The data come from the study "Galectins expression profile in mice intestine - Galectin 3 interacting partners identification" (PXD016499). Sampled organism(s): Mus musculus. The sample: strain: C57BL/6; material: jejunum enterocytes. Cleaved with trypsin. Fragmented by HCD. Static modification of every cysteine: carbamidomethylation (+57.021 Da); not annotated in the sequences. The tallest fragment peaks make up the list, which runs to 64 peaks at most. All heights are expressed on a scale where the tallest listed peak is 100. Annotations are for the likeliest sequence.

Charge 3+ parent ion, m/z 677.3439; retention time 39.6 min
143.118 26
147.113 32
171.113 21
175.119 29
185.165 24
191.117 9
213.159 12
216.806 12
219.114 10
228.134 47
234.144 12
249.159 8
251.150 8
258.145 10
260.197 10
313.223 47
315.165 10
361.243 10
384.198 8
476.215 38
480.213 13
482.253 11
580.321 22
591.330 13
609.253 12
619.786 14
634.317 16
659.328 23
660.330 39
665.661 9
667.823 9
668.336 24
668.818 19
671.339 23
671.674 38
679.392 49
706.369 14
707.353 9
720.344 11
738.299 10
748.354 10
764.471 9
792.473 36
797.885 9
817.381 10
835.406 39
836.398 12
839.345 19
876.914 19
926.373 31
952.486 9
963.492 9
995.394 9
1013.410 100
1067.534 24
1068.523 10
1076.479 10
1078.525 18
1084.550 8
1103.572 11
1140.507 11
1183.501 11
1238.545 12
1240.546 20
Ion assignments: 147.113 = y1, 260.197 = y2, 361.243 = y3, 384.198 = b3, 482.253 = y8^2, 580.321 = b5, 591.330 = y5, 619.786 = y10^2, 667.823 = y11-NH3^2, 671.339 = prec-H2O^3, 671.674 = prec-NH3^3, 679.392 = b6, 706.369 = y6, 720.344 = b12^2, 792.473 = b7, 817.381 = y7-H2O, 835.406 = y7, 876.914 = b15-H2O^2, 952.486 = b8, 963.492 = y8, 1067.534 = b9, 1078.525 = y9, 1238.545 = y10
Best candidate: (ac)-QGRPVVICDKEDTETIK (strong)
PTMs: acetylation on the N-terminus
Elemental formula: C85H144N24O31S
Theoretical neutral mass: 2029.0150 Da
Intensity explained: 36%
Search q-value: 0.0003
From protein: Glutamine--fructose-6-phosphate aminotransferase [isomerizing] 1 (Gfpt1, P47856)
Order taken from the database: Q1-R3, P4-V5, T13-E14